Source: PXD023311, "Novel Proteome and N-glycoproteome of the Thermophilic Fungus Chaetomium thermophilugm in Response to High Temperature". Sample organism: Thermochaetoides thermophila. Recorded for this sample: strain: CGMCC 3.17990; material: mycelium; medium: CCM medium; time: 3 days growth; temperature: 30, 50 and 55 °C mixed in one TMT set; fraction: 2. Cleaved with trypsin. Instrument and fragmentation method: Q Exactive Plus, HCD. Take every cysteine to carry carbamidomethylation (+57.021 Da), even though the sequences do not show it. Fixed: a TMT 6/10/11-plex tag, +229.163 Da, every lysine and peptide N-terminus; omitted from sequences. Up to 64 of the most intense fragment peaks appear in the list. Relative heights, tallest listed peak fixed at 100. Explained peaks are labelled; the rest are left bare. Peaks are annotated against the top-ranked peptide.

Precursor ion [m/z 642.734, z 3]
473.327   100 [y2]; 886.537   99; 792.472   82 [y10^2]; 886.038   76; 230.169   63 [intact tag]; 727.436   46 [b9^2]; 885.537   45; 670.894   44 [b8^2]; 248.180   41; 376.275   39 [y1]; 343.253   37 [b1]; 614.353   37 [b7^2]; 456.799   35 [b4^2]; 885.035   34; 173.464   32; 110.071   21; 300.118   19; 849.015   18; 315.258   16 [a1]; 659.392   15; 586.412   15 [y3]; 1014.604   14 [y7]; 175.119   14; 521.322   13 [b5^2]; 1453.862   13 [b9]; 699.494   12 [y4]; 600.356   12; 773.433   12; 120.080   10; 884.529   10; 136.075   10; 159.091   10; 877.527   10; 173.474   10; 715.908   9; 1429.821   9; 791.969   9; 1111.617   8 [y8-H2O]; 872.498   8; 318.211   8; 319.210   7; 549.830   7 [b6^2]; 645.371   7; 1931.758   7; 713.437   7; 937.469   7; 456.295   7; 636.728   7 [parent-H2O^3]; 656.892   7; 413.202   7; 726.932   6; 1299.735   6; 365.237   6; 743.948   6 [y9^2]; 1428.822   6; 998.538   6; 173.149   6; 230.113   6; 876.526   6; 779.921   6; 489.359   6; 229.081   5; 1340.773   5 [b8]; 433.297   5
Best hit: LPKDEGELLPK
Estimated confidence: 99%
Not ruled out: none found
PTMs: only the fixed ones
Matched intensity: 47%
Cleavages seen: 9 of 10
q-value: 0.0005
Organism: Chaetomium thermophilum
Precursor neutral mass: 1925.180 Da
Residues the ladder does not order: K3-D4